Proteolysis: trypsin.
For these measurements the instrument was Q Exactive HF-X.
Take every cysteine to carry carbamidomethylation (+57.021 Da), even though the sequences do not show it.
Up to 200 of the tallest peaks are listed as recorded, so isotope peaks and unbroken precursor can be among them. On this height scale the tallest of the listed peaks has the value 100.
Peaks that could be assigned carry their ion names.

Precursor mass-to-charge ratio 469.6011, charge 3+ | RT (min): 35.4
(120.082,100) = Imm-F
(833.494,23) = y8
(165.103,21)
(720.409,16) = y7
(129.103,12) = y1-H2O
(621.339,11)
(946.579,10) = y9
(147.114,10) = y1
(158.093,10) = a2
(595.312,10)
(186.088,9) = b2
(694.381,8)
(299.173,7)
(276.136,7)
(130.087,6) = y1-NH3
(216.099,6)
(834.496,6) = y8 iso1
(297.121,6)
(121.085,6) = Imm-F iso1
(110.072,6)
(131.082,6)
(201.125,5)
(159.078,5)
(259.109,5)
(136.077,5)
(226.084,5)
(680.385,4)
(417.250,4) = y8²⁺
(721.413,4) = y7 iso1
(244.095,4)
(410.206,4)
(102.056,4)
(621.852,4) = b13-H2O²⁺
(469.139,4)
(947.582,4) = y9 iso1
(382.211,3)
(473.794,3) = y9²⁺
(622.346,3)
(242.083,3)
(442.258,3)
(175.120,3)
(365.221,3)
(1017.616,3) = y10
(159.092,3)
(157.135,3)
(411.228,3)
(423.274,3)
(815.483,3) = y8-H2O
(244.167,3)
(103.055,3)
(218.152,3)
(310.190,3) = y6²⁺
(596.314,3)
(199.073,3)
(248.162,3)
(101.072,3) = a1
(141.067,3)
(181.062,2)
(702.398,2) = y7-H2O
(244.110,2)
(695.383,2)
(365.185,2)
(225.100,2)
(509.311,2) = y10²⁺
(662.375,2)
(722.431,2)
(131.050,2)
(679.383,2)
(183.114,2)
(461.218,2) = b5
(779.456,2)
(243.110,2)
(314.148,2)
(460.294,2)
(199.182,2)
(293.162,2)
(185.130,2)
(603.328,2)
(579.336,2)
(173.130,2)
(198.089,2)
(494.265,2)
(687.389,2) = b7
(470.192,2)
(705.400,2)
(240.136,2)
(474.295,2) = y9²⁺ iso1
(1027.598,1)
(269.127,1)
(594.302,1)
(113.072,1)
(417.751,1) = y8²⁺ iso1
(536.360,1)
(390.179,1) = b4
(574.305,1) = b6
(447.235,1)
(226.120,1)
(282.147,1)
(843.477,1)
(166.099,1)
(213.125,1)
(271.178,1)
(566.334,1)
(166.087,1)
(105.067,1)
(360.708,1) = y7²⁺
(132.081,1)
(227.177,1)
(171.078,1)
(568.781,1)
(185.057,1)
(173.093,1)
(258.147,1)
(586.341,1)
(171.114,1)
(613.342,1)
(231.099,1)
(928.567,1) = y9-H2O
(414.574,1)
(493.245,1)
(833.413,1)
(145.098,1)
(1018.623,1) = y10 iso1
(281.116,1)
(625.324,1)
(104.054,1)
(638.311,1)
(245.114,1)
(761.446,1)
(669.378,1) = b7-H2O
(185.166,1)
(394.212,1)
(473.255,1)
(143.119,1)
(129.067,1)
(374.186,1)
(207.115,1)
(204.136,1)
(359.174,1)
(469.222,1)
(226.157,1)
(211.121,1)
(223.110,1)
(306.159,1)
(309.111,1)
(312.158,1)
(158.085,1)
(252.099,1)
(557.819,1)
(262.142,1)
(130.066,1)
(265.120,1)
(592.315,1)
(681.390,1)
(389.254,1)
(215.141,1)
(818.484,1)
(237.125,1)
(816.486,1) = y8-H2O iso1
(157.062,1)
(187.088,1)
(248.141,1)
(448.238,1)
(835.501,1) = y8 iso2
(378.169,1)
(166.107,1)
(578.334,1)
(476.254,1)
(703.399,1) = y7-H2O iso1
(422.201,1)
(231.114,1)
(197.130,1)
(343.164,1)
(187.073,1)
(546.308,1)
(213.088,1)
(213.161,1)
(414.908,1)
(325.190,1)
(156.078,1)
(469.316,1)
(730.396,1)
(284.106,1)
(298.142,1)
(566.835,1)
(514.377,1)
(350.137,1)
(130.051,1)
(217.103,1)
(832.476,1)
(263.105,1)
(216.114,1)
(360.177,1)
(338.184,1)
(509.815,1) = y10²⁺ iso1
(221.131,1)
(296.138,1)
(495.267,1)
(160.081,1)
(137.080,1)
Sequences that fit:
* QGFGALITSGKTVK, toss-up